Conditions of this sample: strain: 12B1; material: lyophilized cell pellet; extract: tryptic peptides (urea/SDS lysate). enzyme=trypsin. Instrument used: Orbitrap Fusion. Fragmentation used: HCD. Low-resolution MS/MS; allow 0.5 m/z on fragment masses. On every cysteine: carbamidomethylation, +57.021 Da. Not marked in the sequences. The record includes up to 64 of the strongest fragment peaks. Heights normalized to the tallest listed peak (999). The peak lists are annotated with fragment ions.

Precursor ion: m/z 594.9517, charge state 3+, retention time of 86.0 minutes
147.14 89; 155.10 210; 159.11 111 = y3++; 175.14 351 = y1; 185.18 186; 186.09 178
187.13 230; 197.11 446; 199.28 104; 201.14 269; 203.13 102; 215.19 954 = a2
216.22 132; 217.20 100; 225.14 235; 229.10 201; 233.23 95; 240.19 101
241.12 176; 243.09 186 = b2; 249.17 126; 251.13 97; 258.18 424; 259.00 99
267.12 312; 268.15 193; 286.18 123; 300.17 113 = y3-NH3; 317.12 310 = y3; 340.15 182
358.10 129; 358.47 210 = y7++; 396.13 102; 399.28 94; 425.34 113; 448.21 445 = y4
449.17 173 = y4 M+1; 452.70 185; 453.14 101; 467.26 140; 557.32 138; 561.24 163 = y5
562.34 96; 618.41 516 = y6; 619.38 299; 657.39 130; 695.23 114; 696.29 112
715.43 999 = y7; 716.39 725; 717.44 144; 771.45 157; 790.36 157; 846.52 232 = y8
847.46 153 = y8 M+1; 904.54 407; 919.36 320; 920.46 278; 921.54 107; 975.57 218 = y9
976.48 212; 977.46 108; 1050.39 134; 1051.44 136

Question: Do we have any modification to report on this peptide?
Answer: The answer is no.

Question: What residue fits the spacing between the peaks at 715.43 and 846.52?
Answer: The distance between the peaks is 131.09, which fits the residue mass of methionine (M), 131.04.

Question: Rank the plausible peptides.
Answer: ELDLAEHEMPGLMAAR (0.99)

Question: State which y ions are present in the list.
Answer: y1, y3, y4, y5, y6, y7, y8 and y9.

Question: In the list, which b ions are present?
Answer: b2.